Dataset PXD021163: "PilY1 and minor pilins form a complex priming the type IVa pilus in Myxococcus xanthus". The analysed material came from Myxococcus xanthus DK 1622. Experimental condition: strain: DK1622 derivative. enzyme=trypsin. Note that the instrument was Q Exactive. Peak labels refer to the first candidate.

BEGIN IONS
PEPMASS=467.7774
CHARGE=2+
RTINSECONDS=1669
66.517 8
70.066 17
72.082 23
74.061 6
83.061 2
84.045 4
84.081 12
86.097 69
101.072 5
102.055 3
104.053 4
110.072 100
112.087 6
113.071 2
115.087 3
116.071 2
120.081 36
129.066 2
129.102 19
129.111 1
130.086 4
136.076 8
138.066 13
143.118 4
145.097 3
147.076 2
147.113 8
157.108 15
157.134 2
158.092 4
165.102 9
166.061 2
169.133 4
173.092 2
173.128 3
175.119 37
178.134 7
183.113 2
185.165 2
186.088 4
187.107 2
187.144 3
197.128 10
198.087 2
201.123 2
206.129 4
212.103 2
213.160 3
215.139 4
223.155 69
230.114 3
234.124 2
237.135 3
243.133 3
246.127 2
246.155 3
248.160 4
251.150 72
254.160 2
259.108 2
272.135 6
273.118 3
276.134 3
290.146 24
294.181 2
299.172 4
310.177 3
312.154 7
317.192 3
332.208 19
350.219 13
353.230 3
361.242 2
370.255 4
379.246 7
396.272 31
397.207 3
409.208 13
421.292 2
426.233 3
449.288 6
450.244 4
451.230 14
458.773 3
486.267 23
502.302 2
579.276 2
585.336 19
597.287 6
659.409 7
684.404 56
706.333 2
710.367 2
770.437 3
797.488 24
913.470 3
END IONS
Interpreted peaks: 175.119 (y1 +R), 290.146 (y2 +N[Deamidated]), 486.267 (y4 +PV), 585.336 (y5 +V), 684.404 (y6 +V), 797.488 (y7 +L), 251.150 (b2 +HL), 350.219 (b3 +V), 449.288 (b4 +V), 157.108 (y1-H2O), 158.092 (y1-NH3), 272.135 (y2-H2O), 273.118 (y2-NH3), 332.208 (b3-H2O), 223.155 (a2), 421.292 (a4), 458.773 (precursor-H2O²⁺), 169.133 (VP-CO internal), 185.165 (LV-CO internal), 197.128 (VP internal), 213.160 (LV internal), 312.154 (PVN[Deamidated] internal), 70.066 (Imm-P), 72.082 (Imm-V), 86.097 (Imm-L/I), 110.072 (Imm-H), 112.087 (Imm-R-NH3)
Candidates:
- HLVVPVN[Deamidated]R | almost certain, 99%
Calculated mass: 933.5396 Da; Explained intensity: 65%; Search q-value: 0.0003; From protein: Type IV pilus assembly ATPase PilB (pilB, Q1D098); Residues: 85-92; Neutral mass: 933.540 Da; Residues whose order the peaks leave open: P5-V6